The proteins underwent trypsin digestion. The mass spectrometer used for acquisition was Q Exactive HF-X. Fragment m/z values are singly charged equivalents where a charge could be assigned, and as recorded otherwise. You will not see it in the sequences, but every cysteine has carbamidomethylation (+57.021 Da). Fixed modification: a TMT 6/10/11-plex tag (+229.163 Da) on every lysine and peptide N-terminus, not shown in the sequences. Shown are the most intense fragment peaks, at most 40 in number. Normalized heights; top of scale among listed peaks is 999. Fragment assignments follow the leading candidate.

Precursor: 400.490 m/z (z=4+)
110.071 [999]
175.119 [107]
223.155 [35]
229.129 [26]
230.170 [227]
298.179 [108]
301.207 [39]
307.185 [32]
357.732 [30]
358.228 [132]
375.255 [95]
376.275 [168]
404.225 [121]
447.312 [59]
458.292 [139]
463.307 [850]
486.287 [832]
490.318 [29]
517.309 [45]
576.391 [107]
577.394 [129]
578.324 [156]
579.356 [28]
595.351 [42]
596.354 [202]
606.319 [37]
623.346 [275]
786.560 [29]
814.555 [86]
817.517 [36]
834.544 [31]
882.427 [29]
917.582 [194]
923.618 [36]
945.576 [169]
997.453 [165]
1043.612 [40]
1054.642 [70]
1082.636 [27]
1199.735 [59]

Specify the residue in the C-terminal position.
R (arginine).

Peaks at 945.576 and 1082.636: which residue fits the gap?
Difference 137.060, in line with histidine (H) (residue mass 137.059).

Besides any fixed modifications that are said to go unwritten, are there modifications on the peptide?
No, there is none to report.

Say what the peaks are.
[(110.071, "immonium H"), (230.170, "tag ion"), (917.582, "a(4)"), (945.576, "b(4)"), (404.225, "y(4)"), (175.119, "y(1)"), (1054.642, "a(5)"), (517.309, "y(5)"), (817.517, "b(3)"), (1082.636, "b(5)"), (229.129, "y(2)-NH3")]

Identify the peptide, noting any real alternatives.
EKTQHLSAAR
Probability correct: 0.99
Competing matches: none

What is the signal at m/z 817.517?
That's b(3) at m/z 817.517, in other words the first 3 residues (EKT), charge 1+.

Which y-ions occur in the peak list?
y1, y4 and y5.